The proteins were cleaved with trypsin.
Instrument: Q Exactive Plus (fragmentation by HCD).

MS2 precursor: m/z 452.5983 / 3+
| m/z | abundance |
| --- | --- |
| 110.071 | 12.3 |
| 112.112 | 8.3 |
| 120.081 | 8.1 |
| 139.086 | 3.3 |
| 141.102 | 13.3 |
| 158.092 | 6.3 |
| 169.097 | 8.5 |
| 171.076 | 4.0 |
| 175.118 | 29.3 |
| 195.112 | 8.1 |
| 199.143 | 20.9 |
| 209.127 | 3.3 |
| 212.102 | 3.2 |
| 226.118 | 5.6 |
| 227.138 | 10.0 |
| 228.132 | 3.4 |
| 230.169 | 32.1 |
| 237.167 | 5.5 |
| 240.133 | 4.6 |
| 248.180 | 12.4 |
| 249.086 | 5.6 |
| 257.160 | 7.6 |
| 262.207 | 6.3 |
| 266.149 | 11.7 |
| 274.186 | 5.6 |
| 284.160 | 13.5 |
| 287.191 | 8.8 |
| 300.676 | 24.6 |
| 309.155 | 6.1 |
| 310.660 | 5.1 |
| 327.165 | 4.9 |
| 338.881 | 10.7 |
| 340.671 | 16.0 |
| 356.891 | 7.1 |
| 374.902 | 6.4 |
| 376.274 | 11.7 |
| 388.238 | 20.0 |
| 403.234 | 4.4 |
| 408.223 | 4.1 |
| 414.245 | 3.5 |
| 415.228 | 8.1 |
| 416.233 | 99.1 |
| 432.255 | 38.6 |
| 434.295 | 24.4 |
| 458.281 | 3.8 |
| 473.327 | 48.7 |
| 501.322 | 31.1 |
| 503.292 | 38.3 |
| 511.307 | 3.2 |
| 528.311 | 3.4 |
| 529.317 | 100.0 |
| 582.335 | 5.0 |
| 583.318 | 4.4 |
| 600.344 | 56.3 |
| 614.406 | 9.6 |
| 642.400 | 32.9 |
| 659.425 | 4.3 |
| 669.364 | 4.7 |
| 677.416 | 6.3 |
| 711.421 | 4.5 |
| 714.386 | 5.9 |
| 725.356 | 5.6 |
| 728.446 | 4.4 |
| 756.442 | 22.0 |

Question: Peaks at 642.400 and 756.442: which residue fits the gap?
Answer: They sit 114.042 apart, and that matches asparagine (N) (residue mass 114.043).

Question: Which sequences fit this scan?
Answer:
1. (tmt)-GELLNPAGTVR | almost certain

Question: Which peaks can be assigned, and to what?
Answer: 529.317 is b3; 416.233 is b2; 600.344 is y6; 432.255 is y4; 503.292 is y5; 642.400 is b4; 230.169 is tag ion; 501.322 is a3; 175.118 is y1; 300.676 is y6^2+; 756.442 is b5; 388.238 is a2; 141.102 is int PA-28; 614.406 is a4; 287.191 is b1; 169.097 is int PA; 415.228 is y4-17; 257.160 is y2-17; 158.092 is y1-17; 714.386 is y7; 226.118 is int PAG; 274.186 is y2; 582.335 is y6-18; 327.165 is int PAGT; 583.318 is y6-17; 728.446 is a5; 414.245 is y4-18; 228.132 is int LN; 212.102 is int NP; 511.307 is b3-18

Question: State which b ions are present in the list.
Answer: b1, b2, b3, b4 and b5.